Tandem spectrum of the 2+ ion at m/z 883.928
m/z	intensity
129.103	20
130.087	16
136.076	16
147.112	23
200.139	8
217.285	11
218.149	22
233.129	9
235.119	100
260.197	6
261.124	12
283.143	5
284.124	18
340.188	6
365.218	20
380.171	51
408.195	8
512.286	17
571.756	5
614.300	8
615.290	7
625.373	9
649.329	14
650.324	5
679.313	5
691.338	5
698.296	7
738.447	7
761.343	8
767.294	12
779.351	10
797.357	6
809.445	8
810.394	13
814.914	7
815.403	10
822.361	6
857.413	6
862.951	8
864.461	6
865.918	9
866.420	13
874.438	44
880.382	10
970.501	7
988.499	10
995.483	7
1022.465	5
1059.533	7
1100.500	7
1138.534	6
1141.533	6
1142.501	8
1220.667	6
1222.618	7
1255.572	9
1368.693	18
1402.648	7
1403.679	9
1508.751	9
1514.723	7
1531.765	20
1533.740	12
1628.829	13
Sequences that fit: {"HPYFYAPELLFFAK and an aluminium ion in place of three protons (+23.958 Da), position not fixed by the fragments": "probable, 90%"}
Species: Homo sapiens
Fragment matches: 129.103 = y1-H2O; 130.087 = y1-NH3; 136.076 = imm Y; 147.112 = y1; 200.139 = y2-H2O; 218.149 = y2; 233.129 = PY-CO internal; 235.119 = b2; 261.124 = PY internal; 365.218 = y3; 380.171 = b3-H2O; 512.286 = y4; 571.756 = b9++; 625.373 = y5; 738.447 = y6; 761.343 = b6-H2O; 779.351 = b6; 815.403 = y13++; 874.438 = y7-NH3; 970.501 = y8-H2O; 988.499 = y8; 1059.533 = y9; 1142.501 = b9; 1222.618 = y10; 1255.572 = b10; 1402.648 = b11; 1514.723 = y12-H2O

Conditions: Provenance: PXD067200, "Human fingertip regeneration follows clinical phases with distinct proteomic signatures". The sample is from Homo sapiens. Wound fluid proteins separated by gel; gel regions excised, reduced, alkylated, in-gel trypsin digested; retention time peptide standards spiked; nano-LC with trap column, 90 min gradient; Q Exactive HF data-dependent acquisition, label-free. Sample conditions: material: wound fluid; clinical group: fingertip amputation wound; treatment: silicone finger cap. Enzymatic digestion was performed using trypsin. The instrument used was Q Exactive HF.